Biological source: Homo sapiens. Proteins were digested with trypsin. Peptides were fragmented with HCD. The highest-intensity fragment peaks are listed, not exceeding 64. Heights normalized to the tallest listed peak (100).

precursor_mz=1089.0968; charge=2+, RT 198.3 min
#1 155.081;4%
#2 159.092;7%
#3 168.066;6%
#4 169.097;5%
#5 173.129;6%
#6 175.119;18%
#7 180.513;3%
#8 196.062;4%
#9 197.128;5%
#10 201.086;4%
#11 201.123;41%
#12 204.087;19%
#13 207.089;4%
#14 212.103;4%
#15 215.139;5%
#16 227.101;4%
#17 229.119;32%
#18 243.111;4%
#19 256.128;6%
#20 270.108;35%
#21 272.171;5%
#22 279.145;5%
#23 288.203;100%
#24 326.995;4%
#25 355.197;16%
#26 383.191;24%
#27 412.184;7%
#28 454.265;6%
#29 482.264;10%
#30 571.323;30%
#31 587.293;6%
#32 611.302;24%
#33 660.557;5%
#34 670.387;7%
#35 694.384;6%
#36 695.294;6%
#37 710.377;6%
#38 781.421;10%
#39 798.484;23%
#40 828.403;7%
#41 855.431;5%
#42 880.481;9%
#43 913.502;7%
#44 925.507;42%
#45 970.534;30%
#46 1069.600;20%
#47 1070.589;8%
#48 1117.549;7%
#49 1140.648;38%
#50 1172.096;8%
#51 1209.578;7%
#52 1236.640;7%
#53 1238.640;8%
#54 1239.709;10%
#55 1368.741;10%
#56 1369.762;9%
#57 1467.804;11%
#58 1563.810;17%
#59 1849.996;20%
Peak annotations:
m/z 175.119: y1 +R
m/z 288.203: y2 +L
m/z 571.323: y5 +PAD
m/z 670.387: y6 +V
m/z 798.484: y7 +K
m/z 913.502: y8 +D
m/z 970.534: y9 +G
m/z 1069.600: y10 +V
m/z 1140.648: y11 +A
m/z 1239.709: y12 +V
m/z 1368.741: y13 +E
m/z 1467.804: y14 +V
m/z 1849.996: y18
m/z 925.507: y18²⁺
m/z 229.119: b2 +DI
m/z 482.264: b5 +VPG
m/z 710.377: b7 +DI
m/z 201.123: a2
m/z 454.265: a5
m/z 155.081: internal PG
m/z 169.097: internal PA
m/z 197.128: internal VP
m/z 270.108: internal PGD
m/z 383.191: internal PGDI
m/z 611.302: internal PGDIVE
Candidates, best first: {"DIVPGDIVEVAVGDKVPADLR": 0.65, "DIVPGDIVEVAVGDKVPADIR": 0.35}
Mass alone cannot separate the I and L versions.